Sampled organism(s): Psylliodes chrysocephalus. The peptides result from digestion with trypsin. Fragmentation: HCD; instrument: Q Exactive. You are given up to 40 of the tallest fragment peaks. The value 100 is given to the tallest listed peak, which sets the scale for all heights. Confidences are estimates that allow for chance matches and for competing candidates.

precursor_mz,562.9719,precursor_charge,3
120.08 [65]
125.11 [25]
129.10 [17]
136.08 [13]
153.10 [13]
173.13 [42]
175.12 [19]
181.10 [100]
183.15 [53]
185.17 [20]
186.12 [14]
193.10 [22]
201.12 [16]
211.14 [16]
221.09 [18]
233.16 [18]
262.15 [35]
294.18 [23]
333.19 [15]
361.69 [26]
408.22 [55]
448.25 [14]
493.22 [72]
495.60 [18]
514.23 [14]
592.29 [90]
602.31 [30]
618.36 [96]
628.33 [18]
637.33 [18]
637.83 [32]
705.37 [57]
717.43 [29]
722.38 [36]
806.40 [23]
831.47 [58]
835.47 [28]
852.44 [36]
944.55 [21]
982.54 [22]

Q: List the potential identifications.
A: LGKPNPDIFLVC[Carbamidomethyl]ASR
Probability: 99%

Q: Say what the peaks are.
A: imm(F) = 120.08; b2-H2O = 153.10; y1 = 175.12; y2 = 262.15; y3 = 333.19; b7²⁺ = 361.69; y4 = 493.22; y5 = 592.29; y6 = 705.37; b7 = 722.38; b8 = 835.47; y7 = 852.44; b9 = 982.54

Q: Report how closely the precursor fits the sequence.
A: The deviation from the calculated m/z of 562.9714 is +0.9 ppm.

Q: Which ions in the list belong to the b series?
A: b7, b8 and b9.